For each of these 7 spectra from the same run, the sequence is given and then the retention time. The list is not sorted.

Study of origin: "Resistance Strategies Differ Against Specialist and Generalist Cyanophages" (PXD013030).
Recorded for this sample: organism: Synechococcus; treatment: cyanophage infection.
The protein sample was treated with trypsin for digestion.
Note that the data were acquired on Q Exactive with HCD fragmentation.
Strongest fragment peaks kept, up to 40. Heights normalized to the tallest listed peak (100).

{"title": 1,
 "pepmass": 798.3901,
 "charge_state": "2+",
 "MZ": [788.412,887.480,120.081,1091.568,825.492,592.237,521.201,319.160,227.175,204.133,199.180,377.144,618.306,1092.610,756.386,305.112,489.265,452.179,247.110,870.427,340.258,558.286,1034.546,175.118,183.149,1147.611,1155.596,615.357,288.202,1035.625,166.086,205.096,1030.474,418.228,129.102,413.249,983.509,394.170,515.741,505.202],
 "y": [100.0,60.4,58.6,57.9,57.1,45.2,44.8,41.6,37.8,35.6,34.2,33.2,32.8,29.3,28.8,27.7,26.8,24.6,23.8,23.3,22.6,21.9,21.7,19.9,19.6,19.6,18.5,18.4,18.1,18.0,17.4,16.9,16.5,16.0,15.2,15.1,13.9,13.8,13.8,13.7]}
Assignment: FGGDQGFVGIEAVDGK (prob. 99%)
Ions assigned: 120.081 F immonium | 129.102 y1-H2O | 204.133 y2 | 205.096 b2 | 319.160 y3 | 377.144 b4 | 418.228 y4 | 489.265 y5 | 505.202 b5 | 618.306 y6 | 788.412 y8 | 887.480 y9 | 1034.546 y10 | 1091.568 y11
Recorded at 166.9 min

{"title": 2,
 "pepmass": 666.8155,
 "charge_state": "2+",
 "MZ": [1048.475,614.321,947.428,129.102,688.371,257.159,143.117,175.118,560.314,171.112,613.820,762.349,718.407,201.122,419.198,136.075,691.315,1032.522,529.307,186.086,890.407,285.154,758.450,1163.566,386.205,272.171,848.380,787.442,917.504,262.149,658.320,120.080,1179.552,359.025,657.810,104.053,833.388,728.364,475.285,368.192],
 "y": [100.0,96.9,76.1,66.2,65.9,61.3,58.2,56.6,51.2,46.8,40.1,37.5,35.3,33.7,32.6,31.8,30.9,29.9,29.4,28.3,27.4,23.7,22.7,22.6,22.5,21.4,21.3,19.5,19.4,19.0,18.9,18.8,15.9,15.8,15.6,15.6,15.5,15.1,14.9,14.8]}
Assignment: AGGVTGGAAGAWSDR (prob. 99%)
Ions assigned: 175.118 y1 | 186.086 b3 | 257.159 a4 | 285.154 b4 | 368.192 b5-H2O | 386.205 b5 | 657.810 precursor-H2O^2 | 691.315 y6 | 762.349 y7 | 833.388 y8 | 890.407 y9 | 947.428 y10 | 1048.475 y11
Further peaks fit a co-eluting peptide: AVMDAQGSVLTNK/2 at m/z 667.34, with 171.112 b2 | 475.285 y4 | 718.407 y7 | 917.504 y9 | 1032.522 y10 | 1163.566 y11
Recorded at 108.7 min

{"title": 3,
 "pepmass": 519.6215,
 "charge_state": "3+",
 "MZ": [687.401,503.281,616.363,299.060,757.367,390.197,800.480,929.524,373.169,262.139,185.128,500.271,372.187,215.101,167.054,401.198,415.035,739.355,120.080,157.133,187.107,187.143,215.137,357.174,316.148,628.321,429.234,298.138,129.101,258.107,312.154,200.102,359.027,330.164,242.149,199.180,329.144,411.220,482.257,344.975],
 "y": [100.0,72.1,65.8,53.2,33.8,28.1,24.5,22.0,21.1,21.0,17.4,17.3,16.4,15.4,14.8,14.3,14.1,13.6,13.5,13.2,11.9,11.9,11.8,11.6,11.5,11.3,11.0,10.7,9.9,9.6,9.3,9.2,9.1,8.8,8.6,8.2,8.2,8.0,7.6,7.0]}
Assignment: VDTLAQELALLQDK (prob. 99%)
Ions assigned: 129.101 y1-H2O | 157.133 internal LA-CO | 185.128 internal LA | 187.107 a2 | 187.143 internal TL-CO | 200.102 internal AQ | 215.101 b2 | 215.137 internal TL | 242.149 internal LQ | 258.107 internal QE | 262.139 y2 | 298.138 b3-H2O | 312.154 internal DTL-H2O | 316.148 b3 | 329.144 internal AQE | 330.164 internal DTL | 357.174 internal LQD | 372.187 y3-H2O | 373.169 y3-NH3 | 390.197 y3 | 401.198 internal DTLA | 411.220 b4-H2O | 429.234 b4 | 482.257 b5-H2O | 500.271 b5 | 503.281 y4 | 616.363 y5 | 628.321 b6 | 687.401 y6 | 739.355 b7-H2O | 757.367 b7 | 800.480 y7 | 929.524 y8
Recorded at 212.3 min

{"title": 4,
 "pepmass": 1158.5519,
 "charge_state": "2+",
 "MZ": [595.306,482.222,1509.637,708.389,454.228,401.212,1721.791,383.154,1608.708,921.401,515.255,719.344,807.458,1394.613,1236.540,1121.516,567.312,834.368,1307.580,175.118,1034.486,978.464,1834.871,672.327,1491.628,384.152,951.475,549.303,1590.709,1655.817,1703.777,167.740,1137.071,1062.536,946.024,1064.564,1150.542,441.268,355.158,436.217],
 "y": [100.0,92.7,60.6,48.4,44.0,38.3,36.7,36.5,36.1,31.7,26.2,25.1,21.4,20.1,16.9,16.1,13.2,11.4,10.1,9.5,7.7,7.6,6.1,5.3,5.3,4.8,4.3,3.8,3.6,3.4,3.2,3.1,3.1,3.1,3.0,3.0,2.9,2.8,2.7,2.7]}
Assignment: [Gln->pyro-Glu]-QVGDVILVDSADSLSDGFNPER (prob. 99%)
Ions assigned: 175.118 y1 | 355.158 a4 | 383.154 b4 | 401.212 y3 | 441.268 internal DVIL | 454.228 a5 | 482.222 b5 | 515.255 y4 | 567.312 a6 | 595.306 b6 | 708.389 b7 | 719.344 y6 | 807.458 b8 | 834.368 y7 | 921.401 y8 | 1034.486 y9 | 1062.536 b11-H2O | 1121.516 y10 | 1236.540 y11 | 1307.580 y12 | 1394.613 y13 | 1491.628 y14-H2O | 1509.637 y14 | 1590.709 y15-H2O | 1608.708 y15 | 1703.777 y16-H2O | 1721.791 y16 | 1834.871 y17
Recorded at 229.3 min

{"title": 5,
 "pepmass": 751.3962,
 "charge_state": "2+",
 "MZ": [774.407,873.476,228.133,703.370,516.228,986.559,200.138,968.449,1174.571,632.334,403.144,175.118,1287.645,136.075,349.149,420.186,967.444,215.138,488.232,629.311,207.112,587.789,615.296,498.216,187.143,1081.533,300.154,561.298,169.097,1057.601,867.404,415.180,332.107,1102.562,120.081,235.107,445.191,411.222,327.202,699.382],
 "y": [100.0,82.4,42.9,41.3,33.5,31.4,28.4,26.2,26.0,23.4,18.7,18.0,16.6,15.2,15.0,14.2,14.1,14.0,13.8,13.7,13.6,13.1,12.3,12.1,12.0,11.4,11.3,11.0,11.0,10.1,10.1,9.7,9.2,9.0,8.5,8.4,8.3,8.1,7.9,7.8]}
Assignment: ITDDALVAAATLGDR (prob. 99%)
Ions assigned: 175.118 y1 | 187.143 a2 | 215.138 b2 | 300.154 internal DAL | 332.107 internal TDD | 403.144 internal TDDA | 415.180 internal DDAL | 445.191 b4 | 488.232 a5 | 498.216 b5-H2O | 516.228 b5 | 561.298 y5 | 629.311 b6 | 632.334 y6 | 703.370 y7 | 774.407 y8 | 873.476 y9 | 986.559 y10 | 1057.601 y11 | 1287.645 y13
Recorded at 176.0 min

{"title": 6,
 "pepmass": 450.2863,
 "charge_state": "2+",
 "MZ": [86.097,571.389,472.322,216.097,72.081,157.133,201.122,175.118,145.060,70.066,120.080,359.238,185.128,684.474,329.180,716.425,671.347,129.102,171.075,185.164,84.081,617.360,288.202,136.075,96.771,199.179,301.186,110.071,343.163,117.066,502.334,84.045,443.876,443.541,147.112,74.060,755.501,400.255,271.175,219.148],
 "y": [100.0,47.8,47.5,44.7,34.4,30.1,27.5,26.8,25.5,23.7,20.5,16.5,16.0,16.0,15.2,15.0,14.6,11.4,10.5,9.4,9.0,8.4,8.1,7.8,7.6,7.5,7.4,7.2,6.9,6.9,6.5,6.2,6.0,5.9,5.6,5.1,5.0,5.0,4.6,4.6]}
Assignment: SGALVLAIR (prob. 99%)
Ions assigned: 72.081 V immonium | 86.097 L/I immonium | 117.066 a2 | 145.060 b2 | 157.133 internal AL-CO | 175.118 y1 | 185.128 internal AL | 216.097 b3 | 271.175 y2-NH3 | 288.202 y2 | 301.186 a4 | 329.180 b4 | 359.238 y3 | 472.322 y4 | 571.389 y5 | 684.474 y6
Recorded at 146.8 min

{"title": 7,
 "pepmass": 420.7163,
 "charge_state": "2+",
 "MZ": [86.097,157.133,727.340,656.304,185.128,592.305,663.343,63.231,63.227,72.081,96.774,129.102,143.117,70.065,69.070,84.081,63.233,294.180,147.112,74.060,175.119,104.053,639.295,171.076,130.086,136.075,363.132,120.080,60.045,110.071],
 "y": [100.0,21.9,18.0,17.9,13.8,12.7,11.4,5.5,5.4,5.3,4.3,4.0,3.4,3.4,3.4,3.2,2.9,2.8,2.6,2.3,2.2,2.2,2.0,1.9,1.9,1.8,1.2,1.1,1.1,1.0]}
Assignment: IAGSM[Oxidation]AFK (prob. 99%)
Ions assigned: 60.045 S immonium | 84.081 K-NH3 immonium | 86.097 L/I immonium | 104.053 M immonium | 120.080 F immonium | 129.102 y1-H2O | 130.086 y1-NH3 | 147.112 y1 | 157.133 a2 | 185.128 b2 | 294.180 y2 | 363.132 internal AGSM[Oxidation] | 592.305 y6-CH4SO | 656.304 y6 | 663.343 y7-CH4SO | 727.340 y7
Recorded at 72.0 min